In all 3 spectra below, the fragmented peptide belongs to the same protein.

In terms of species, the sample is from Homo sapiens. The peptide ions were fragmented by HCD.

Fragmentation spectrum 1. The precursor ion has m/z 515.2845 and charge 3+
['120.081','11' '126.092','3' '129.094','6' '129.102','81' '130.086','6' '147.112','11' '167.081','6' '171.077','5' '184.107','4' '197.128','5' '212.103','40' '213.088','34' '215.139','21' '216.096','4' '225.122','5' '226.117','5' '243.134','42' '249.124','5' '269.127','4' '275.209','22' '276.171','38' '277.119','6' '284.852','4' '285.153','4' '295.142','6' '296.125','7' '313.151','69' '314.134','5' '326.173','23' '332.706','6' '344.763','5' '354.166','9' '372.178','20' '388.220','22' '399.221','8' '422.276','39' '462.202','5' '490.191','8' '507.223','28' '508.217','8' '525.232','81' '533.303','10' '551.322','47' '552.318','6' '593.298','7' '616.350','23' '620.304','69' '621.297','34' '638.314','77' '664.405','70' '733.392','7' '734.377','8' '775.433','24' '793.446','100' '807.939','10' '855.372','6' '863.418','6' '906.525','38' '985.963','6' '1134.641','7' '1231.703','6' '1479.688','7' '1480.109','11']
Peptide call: PNTPDILEIEFKK 99%
Marked peaks:
ion	m/z
immonium F	120.081
y1-H2O	129.102
y1-NH3	130.086
y1	147.112
a2	184.107
b2	212.103
internal PD	213.088
internal LE-CO	215.139
internal LE-H2O	225.122
internal LE	243.134
internal EF-CO	249.124
y2	275.209
internal FK	276.171
internal EF	277.119
a3	285.153
b3-H2O	295.142
b3-NH3	296.125
b3	313.151
internal TPD	314.134
internal PDI	326.173
y5^2	332.706
internal EIE-H2O	354.166
internal EIE	372.178
y6-H2O^2	388.220
y3	422.276
b5-H2O	507.223
b5	525.232
y4-H2O	533.303
y4	551.322
y10^2	616.350
b6-H2O	620.304
b6	638.314
y5	664.405
b7-H2O	733.392
b7-NH3	734.377
y6-H2O	775.433
y6	793.446
b8-NH3	863.418
y7	906.525
y9	1134.641
y10	1231.703

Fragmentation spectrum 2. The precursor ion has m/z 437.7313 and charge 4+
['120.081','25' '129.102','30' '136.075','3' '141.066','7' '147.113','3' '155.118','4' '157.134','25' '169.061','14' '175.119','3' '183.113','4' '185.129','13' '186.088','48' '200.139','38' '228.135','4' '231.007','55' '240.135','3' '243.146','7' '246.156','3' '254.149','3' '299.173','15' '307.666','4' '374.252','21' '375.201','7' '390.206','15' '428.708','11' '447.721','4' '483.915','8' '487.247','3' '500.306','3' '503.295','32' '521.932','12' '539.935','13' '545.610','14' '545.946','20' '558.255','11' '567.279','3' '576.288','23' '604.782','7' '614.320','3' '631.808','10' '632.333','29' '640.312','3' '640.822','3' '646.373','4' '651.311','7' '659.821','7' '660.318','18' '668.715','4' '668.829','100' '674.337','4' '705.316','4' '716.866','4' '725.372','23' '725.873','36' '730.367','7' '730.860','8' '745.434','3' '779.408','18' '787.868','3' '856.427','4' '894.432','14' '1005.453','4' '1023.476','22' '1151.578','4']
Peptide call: LANIGQKEDFEEARK 99%
Marked peaks:
ion	m/z
immonium F	120.081
y1-H2O	129.102
y1	147.113
a2	157.134
b2	185.129
internal AN	186.088
internal NI-CO	200.139
internal NI	228.135
y4-H2O^2	243.146
b3	299.173
y5-H2O^2	307.666
y3	374.252
y6^2	390.206
y7^2	447.721
y12^3	483.915
y4	503.295
y13^3	521.932
y14^3	545.610
y14^3 M+1	545.946
y9-H2O^2	567.279
y9^2	576.288
y5-H2O	614.320
y10-NH3^2	631.808
y5	632.333
y10^2	640.312
y11-H2O^2	659.821
y11-NH3^2	660.318
y11^2	668.829
y12-NH3^2	716.866
y12^2	725.372
y12^2 M+1	725.873
y6	779.408
y7	894.432
y8-H2O	1005.453
y8	1023.476
y9	1151.578

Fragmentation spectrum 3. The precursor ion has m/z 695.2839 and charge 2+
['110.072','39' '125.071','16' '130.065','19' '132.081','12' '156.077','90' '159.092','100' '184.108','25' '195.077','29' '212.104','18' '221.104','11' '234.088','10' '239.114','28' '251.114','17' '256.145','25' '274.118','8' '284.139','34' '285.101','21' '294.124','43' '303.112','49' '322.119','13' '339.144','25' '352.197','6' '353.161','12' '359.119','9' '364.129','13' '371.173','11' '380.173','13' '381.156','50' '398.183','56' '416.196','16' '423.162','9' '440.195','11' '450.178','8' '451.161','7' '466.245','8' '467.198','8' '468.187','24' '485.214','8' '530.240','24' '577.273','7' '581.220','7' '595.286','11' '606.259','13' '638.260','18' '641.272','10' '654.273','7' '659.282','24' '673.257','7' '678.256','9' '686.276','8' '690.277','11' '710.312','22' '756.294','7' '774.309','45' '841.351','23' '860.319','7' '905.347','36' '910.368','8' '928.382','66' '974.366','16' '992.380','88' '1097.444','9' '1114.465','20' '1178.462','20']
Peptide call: NPWSMDENLM[Oxidation]H 99%
Marked peaks:
ion	m/z
immonium H	110.072
y1	156.077
immonium W	159.092
a2	184.108
b2-NH3	195.077
b2	212.104
y2-CH4SO	239.114
internal PW-CO	256.145
internal WS	274.118
internal PW	284.139
y2-H2O	285.101
y2	303.112
y3-CH4SO	352.197
internal PWS-H2O	353.161
internal DEN	359.119
internal PWS	371.173
b3-H2O	380.173
b3-NH3	381.156
b3	398.183
y3	416.196
y4-CH4SO	466.245
b4-NH3	468.187
b4	485.214
y4	530.240
y9-NH3^2	581.220
y5-CH4SO	595.286
y10-CH4SO^2	606.259
y10^2	638.260
y5-H2O	641.272
y5	659.282
precursor-H2O^2	686.276
y6-CH4SO	710.312
y6-H2O	756.294
y6	774.309
y7-CH4SO	841.351
b7	860.319
y7	905.347
y8-CH4SO	928.382
b8	974.366
y8	992.380
y9-CH4SO	1114.465
y9	1178.462

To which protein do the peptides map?
Argininosuccinate synthase (ASS1, P00966).

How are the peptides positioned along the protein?
LANIGQKEDFEEARK (35-49), NPWSMDENLMH (177-187), PNTPDILEIEFKK (217-229).

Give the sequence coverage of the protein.
Coverage = 39/412 residues = 9%.